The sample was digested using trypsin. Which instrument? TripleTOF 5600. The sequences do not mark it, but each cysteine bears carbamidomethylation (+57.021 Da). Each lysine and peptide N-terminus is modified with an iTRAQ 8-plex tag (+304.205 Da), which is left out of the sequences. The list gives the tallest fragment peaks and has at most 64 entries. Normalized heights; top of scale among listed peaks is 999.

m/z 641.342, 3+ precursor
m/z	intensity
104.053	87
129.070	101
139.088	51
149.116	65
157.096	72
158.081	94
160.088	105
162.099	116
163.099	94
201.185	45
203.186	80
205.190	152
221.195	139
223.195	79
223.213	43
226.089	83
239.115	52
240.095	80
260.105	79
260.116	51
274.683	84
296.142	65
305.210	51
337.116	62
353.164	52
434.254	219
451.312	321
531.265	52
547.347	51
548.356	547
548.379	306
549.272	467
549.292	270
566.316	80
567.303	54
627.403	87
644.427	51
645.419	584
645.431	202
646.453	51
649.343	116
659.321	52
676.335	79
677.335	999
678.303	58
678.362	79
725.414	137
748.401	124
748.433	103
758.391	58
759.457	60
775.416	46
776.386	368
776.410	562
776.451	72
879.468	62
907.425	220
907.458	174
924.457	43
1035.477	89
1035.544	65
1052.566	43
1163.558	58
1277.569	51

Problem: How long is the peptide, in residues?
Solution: A total of 11 residues.

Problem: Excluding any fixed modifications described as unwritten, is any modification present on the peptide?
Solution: No reportable modification.

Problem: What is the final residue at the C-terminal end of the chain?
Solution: Residue: lysine (K).

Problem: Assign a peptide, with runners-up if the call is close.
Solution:
#1 EDQVMQQNPPK (confidence 99%)

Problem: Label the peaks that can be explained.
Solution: 104.053: immonium M | 260.105: MQ internal | 274.683: y2²⁺ | 305.210: tag ion | 434.254: b1 | 451.312: y1 | 531.265: b2-H2O | 548.379: y2 | 549.292: b2 | 645.419: y3 | 649.343: a3 | 659.321: b3-H2O | 677.335: b3 | 758.391: b4-H2O | 759.457: y4 | 776.410: b4 | 907.458: b5 | 1163.558: b7

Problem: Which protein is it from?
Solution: Myosin-7 (MYH7, A0ABI7YM36), residues 73 to 83.